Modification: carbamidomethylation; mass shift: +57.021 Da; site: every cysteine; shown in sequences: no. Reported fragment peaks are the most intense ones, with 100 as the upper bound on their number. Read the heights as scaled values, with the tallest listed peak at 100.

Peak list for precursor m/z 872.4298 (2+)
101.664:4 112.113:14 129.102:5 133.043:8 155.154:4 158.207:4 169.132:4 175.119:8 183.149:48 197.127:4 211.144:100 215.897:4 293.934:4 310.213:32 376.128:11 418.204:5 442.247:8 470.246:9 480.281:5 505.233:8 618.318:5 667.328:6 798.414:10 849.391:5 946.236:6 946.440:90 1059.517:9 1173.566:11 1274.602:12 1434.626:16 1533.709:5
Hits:
1. [Delta:H(2)C(2)]-LAVCTNLPCALSGGER	probable
Matched intensity: 91%
Cleavages seen: 11 of 15
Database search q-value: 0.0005
From protein: NADH dehydrogenase chain E (nuoE, Q0KCS6)
Position in protein: 81-96
Species: Cupriavidus necator
Precursor neutral mass: 1742.845 Da
Annotated peaks: a1 (112.113); immonium C(cam) (133.043); y1 (175.119); a2 (183.149); b2 (211.144); b3 (310.213); int CTN (376.128); y4 (418.204); a4 (442.247); b4 (470.246); y5 (505.233); y6 (618.318); b6-H2O (667.328); b7 (798.414); y8 (849.391); y9 (946.440); y10 (1059.517); y11 (1173.566); y12 (1274.602); y13 (1434.626); y14 (1533.709)

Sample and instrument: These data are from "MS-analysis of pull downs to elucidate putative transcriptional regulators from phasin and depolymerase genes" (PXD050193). Derived from Cupriavidus necator H16. Biotinylated promoter DNA on streptavidin magnetic beads pulled down proteins from French-press lysates. Eluates were separated by SDS-PAGE, then in-gel reduced, alkylated and trypsin-digested, and desalted on C18 StageTips. Analysis used a 50 cm C18 nanoLC column on a Q Exactive HF, DDA top10 HCD. Experimental condition: strain: Re2058/pCB113 (derived from H16); material: promoter pull-down eluate from crude protein extract; medium: mineral salts medium with canola oil and urea; treatment: promoter DNA pull-down. Protease used: trypsin. Acquisition instrument: Q Exactive HF. These are deconvoluted peaks, so an ion of higher charge, the precursor included, can appear at its 1+ m/z.